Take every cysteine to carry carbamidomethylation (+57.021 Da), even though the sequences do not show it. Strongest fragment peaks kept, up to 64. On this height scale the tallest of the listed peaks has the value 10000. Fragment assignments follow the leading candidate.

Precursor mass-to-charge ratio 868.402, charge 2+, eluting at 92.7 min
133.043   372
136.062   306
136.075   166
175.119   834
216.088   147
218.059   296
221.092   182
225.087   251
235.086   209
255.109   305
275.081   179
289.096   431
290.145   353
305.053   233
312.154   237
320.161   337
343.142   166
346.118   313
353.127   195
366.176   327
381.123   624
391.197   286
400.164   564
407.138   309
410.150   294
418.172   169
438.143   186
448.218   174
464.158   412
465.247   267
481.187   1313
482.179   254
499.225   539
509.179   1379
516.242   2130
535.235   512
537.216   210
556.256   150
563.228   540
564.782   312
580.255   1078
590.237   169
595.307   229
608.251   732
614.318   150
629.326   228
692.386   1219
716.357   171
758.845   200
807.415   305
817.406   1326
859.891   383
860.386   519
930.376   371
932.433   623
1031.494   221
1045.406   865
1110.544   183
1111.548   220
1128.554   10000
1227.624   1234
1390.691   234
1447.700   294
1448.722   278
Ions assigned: 175.119 [y1 +R] | 290.145 [y2 +D] | 516.242 [y4 +PE] | 629.326 [y5 +I] | 716.357 [y6 +S] | 817.406 [y7 +T] | 932.433 [y8 +D] | 1031.494 [y9 +V] | 1128.554 [y10 +P] | 564.782 [y10 2+] | 1227.624 [y11 +V] | 614.318 [y11 2+] | 1390.691 [y12 +Y] | 1447.700 [y13 +G] | 289.096 [b3 +AGC] | 346.118 [b4 +G] | 509.179 [b5 +Y] | 608.251 [b6 +V] | 1110.544 [y10-H2O] | 590.237 [b6-H2O] | 481.187 [a5] | 580.255 [a6] | 859.891 [prec-NH3 2+] | 218.059 [internal GC] | 275.081 [internal GCG] | 312.154 [internal PVD] | 320.161 [internal GYV] | 381.123 [internal CGY] | 438.143 [internal GCGY] | 133.043 [immonium C(cam)] | 136.075 [immonium Y] | 860.386 [prec-NH3 2+ 13C] | 1111.548 [y10-H2O 13C]
Possible peptides: {"AGCGYVPVDTSIPEDR": 0.99}
Modified residues: only the fixed ones; Elemental formula: C73H114N20O27S; Intensity explained: 72%; Bonds covered: 12 of 15; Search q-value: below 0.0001; Order not shown by the fragments: A1-C3, P13-E14
Likely co-fragmented peptide: YGPHTMAGDDPTRYR, 2+, precursor 868.90. Ions: 221.092 [b2] | 556.256 [b5] | 692.386 [y5] | 807.415 [y6] | 930.376 [b9] | 1045.406 [b10]

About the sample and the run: Organism of origin: Staphylococcus aureus. Conditions of this sample: material: cytoplasmic proteins; method: label-free nanoLC-MS/MS. Protease used: trypsin.